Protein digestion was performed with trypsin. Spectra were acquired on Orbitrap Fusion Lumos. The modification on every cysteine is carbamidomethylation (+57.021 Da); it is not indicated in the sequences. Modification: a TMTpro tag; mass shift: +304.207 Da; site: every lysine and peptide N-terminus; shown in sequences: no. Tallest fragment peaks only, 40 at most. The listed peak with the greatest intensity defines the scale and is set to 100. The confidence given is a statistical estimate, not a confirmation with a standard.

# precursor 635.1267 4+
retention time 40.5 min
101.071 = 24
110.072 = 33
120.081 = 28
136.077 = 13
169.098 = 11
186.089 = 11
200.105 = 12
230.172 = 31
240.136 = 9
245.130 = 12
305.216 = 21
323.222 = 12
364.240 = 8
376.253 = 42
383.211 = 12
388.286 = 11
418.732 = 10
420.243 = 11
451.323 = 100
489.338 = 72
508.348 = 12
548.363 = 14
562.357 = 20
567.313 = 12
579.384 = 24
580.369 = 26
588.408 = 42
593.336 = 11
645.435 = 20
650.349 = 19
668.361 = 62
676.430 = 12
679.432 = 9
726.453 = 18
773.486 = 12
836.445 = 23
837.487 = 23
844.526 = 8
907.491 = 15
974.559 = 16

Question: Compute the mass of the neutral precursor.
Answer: 2536.478 Da, where the mass equals 4 times (m/z − 1.00728).

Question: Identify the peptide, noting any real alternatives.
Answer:
1. AIVGQAQEILHVHSAVEK	99%

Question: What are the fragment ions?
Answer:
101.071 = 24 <immonium Q>
110.072 = 33 <immonium H>
120.081 = 28 <?>
136.077 = 13 <?>
169.098 = 11 <?>
186.089 = 11 <int GQ>
200.105 = 12 <int QA>
230.172 = 31 <?>
240.136 = 9 <?>
245.130 = 12 <?>
305.216 = 21 <tag ion>
323.222 = 12 <?>
364.240 = 8 <?>
376.253 = 42 <b1+>
383.211 = 12 <?>
388.286 = 11 <?>
418.732 = 10 <?>
420.243 = 11 <?>
451.323 = 100 <y1+>
489.338 = 72 <b2+>
508.348 = 12 <?>
548.363 = 14 <?>
562.357 = 20 <y2-H2O+>
567.313 = 12 <?>
579.384 = 24 <?>
580.369 = 26 <y2+>
588.408 = 42 <b3+>
593.336 = 11 <?>
645.435 = 20 <b4+>
650.349 = 19 <?>
668.361 = 62 <?>
676.430 = 12 <?>
679.432 = 9 <y3+>
726.453 = 18 <?>
773.486 = 12 <b5+>
836.445 = 23 <?>
837.487 = 23 <?>
844.526 = 8 <b6+>
907.491 = 15 <?>
974.559 = 16 <y6+>

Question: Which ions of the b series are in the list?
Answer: b1, b2, b3, b4, b5 and b6.

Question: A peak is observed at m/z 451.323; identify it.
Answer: m/z 451.323 represents y1+, namely the last residue (K), charge 1+.

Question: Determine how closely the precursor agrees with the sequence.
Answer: Theory gives m/z 635.1228; the error is then +6.1 ppm.

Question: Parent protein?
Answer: Serine/threonine-protein kinase WNK3 (Wnk3, Q80XP9), residues 775 to 792.